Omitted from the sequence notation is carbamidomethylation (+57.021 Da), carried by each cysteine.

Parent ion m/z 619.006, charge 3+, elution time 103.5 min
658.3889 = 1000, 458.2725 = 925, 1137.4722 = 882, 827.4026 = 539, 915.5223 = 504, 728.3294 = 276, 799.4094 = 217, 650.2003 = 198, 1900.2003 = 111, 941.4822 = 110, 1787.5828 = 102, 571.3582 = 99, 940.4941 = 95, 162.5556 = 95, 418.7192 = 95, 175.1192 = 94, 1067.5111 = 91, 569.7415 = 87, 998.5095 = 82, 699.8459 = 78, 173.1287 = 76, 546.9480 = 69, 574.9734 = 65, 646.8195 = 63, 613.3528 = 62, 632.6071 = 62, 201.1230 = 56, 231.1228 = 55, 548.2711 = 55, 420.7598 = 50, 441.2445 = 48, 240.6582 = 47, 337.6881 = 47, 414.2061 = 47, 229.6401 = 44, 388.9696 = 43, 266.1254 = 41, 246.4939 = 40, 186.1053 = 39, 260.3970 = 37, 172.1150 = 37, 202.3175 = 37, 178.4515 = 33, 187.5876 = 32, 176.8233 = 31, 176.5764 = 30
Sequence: DNDRVQVLGSLSIPVSR (confidence 90%)
Modified residues: none
Backbone bonds with an ion: 7 of 16
Residues whose order the peaks leave open: D1-Q6, G9-L11, P14-S16
Peaks accounted for: y6 at 658.39; y4 at 458.27; b7 at 827.40; y9 at 915.52; b6 at 728.33; a7 at 799.41; y5 at 571.36; b8 at 940.49; y1 at 175.12; b10-NH3 at 1067.51; int(SL-CO) at 173.13; int(SL) at 201.12; y4-NH3 at 441.24; b7²⁺ at 414.21; y4²⁺ at 229.64

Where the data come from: Sample source (organism): Carassius carassius. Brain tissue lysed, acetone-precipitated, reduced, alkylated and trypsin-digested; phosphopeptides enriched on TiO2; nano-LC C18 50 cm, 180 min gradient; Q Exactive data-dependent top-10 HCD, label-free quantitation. Conditions of this sample: material: brain; extract: phosphopeptides (TiO2 enrichment). Digestion of the proteins employed trypsin. Instrument = Q Exactive.